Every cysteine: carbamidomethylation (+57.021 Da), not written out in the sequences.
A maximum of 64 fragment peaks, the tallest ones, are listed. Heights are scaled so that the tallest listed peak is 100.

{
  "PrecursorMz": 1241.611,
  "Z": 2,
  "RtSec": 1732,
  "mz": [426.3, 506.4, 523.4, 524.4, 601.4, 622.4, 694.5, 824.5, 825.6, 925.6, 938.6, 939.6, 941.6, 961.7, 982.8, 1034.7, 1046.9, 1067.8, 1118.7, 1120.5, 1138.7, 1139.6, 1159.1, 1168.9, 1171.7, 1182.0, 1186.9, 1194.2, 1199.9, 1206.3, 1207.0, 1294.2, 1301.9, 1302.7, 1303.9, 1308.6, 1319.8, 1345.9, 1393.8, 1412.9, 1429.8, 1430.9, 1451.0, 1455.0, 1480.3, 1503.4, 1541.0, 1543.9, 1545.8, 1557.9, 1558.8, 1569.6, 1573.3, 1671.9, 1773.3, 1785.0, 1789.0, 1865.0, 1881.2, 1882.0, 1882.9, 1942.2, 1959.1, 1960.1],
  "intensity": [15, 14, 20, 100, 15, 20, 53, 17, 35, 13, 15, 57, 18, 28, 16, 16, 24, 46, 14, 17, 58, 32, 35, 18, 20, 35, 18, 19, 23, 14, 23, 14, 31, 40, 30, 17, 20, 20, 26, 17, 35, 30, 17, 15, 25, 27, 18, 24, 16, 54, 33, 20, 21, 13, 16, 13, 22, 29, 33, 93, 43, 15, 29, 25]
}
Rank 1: FPAVGEPNIQQYAQNMGLPQNR(+10.01) (prob. 99%)
Modified residues: a heavy SILAC label on R22
Theoretical neutral mass: 2481.2098 Da
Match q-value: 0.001
Peaks accounted for: y4 = 524.4, y6 = 694.5, y7 = 825.6, y8 = 939.6, y9 = 1067.8, y10 = 1138.7, y11 = 1301.9, y12 = 1429.8, y13 = 1557.9, y15 = 1785.0, y16 = 1882.0, y16++ = 941.6, y18++ = 1034.7, b6 = 601.4, b9 = 925.6, b14 = 1543.9, b16 = 1789.0, b18 = 1959.1, y4-H2O = 506.4, y16-NH3 = 1865.0, y10 M+1 = 1139.6, y12 M+1 = 1430.9, y13 M+1 = 1558.8, y16 M+1 = 1882.9, b18 M+1 = 1960.1

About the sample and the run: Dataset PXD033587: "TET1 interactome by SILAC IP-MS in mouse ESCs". The sample was sourced from Mus musculus. The sample: material: embryonic stem cells; silac mix: empty vector IP (light) vs Tet1 FLAG IP (heavy). The sample was digested using trypsin. How were the spectra acquired? On LTQ Orbitrap Velos, using CID. MS2 resolution: low (0.5 m/z tolerance).